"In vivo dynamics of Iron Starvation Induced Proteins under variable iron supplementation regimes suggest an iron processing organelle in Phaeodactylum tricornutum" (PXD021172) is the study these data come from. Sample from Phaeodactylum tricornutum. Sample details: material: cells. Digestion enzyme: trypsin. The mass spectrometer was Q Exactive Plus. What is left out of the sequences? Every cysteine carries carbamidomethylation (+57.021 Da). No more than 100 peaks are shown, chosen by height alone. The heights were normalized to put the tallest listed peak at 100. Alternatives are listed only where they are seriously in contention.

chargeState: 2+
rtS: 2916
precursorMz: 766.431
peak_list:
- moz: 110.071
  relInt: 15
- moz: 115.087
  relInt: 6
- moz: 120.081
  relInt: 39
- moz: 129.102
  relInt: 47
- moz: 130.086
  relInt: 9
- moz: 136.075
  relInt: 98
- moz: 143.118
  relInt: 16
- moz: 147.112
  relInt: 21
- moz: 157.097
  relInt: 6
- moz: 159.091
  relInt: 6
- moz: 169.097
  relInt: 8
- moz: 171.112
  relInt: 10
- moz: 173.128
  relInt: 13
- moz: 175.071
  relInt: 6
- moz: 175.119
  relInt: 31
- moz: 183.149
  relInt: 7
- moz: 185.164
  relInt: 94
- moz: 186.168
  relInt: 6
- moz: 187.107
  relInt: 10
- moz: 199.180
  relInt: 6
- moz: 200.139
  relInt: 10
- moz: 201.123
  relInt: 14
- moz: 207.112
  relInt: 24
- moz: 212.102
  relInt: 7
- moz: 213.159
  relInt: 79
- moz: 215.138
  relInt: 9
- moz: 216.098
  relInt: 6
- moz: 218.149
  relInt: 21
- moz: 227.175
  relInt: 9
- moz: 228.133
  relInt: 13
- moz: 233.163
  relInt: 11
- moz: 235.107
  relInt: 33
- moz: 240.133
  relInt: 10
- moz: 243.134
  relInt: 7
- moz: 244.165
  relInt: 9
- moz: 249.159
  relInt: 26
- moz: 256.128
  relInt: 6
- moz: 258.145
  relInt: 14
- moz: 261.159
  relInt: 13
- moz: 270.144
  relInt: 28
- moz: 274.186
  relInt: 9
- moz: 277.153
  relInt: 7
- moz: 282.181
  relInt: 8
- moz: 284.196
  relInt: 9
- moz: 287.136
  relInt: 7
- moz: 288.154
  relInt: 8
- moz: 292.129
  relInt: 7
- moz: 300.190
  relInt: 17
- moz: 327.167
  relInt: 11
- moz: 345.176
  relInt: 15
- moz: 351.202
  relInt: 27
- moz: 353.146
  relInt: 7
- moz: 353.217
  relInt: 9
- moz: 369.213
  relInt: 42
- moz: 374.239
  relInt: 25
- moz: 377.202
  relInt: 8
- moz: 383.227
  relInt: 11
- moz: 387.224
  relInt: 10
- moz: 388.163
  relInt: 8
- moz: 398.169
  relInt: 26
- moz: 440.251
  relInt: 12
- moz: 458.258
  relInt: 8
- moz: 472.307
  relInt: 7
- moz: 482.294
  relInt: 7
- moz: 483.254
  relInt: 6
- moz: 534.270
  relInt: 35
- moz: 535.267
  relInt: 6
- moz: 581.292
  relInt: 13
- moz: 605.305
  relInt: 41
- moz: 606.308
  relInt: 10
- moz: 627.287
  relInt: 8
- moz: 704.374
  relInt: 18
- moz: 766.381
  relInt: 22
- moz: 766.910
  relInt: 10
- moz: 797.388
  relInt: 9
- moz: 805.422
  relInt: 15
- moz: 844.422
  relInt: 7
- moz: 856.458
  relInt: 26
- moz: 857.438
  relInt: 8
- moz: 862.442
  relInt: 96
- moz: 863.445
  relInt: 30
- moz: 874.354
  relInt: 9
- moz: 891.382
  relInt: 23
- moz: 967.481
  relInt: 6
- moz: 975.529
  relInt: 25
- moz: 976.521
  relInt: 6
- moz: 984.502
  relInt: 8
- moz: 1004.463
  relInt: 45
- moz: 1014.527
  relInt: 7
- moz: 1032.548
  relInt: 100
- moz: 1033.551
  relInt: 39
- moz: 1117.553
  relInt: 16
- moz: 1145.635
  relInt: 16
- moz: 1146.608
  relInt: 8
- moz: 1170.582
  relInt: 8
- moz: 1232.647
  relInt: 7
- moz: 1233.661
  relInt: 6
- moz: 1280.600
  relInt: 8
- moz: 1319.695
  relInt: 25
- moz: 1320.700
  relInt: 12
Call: LVSSIGIGTVACGVAK, probability 99%
Mods: only the fixed ones | Molecular formula: C66H118N18O21S | Explained intensity: 56% | Bonds covered: 13 of 15 | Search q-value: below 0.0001 | Protein: Glutamate synthase subunit alpha (PTTT1_LOCUS3076, A0A8J9RYG8) | Location: 22-37 | Order taken from the database: L1-V2, G13-V14
Assignments: y1-H2O = 129.102 | y1-NH3 = 130.086 | int(IG-CO) = 143.118 | y1 = 147.112 | int(GV) = 157.097 | int(VS-H2O) = 169.097 | int(IG) = 171.112 | int(SS) = 175.071 | a2 = 185.164 | a2 iso1 = 186.168 | int(VS) = 187.107 | y2-H2O = 200.139 | y2-NH3 = 201.123 | b2 = 213.159 | y2 = 218.149 | int(GIG) = 228.133 | int(SIG-H2O) = 240.133 | int(SIG) = 258.145 | int(SSI-H2O) = 270.144 | b3-H2O = 282.181 | int(IGI) = 284.196 | int(SSI) = 288.154 | b3 = 300.190 | int(SSIG) = 345.176 | b4-H2O = 369.213 | y4 = 374.239 | b4 = 387.224 | int(VACG) = 388.163 | b5-H2O = 482.294 | y5 = 534.270 | y6 = 605.305 | y6 iso1 = 606.308 | y7 = 704.374 | y8 = 805.422 | y9 = 862.442 | y9 iso1 = 863.445 | y10 = 975.529 | y11 = 1032.548 | y11 iso1 = 1033.551 | y12 = 1145.635 | y14 = 1319.695 | y14 iso1 = 1320.700